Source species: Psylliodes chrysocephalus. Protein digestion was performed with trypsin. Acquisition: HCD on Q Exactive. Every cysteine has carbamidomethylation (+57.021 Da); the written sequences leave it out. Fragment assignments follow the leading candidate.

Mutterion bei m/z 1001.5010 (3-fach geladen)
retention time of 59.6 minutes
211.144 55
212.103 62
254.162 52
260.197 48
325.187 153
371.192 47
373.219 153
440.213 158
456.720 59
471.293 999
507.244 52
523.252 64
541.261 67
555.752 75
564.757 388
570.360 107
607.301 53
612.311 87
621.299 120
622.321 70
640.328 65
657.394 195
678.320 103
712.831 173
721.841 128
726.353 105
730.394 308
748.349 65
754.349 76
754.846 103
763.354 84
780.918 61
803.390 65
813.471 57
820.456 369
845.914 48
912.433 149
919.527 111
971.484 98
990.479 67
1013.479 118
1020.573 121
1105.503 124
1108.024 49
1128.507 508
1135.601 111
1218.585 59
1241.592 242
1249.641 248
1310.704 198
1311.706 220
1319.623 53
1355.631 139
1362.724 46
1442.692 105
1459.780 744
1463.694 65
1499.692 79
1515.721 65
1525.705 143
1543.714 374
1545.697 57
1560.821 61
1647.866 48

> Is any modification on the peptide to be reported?
Nope.

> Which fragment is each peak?
211.144 [int. PI] | 212.103 [int. PN] | 254.162 [b2] | 260.197 [y2] | 325.187 [int. PIN] | 440.213 [int. PIND] | 456.720 [b8^2] | 471.293 [y4] | 507.244 [b9^2] | 541.261 [int. PINDT] | 555.752 [b10-H2O^2] | 564.757 [b10^2] | 570.360 [y5] | 612.311 [b6] | 621.299 [b11^2] | 640.328 [int. PINDTV] | 657.394 [y6] | 678.320 [b12^2] | 712.831 [b13-H2O^2] | 721.841 [b13^2] | 726.353 [b7] | 730.394 [y13^2] | 763.354 [b14-H2O^2] | 780.918 [y14^2] | 820.456 [y7] | 912.433 [b8] | 919.527 [y8] | 1013.479 [b9] | 1020.573 [y9] | 1128.507 [b10] | 1135.601 [y10] | 1241.592 [b11] | 1249.641 [y11] | 1355.631 [b12] | 1362.724 [y12] | 1459.780 [y13] | 1515.721 [a14] | 1525.705 [b14-H2O] | 1543.714 [b14] | 1560.821 [y14] | 1647.866 [y15]

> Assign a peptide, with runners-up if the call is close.
1. RPVGSDNWTDINSTPINDTVYSVPNLK 99%

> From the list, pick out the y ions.
y2, y4, y5, y6, y7, y8, y9, y10, y11, y12, y13, y14 and y15.

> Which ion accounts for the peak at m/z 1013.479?
Peak at m/z 1013.479, assigned b9: the first 9 residues (RPVGSDNWT), charge 1+.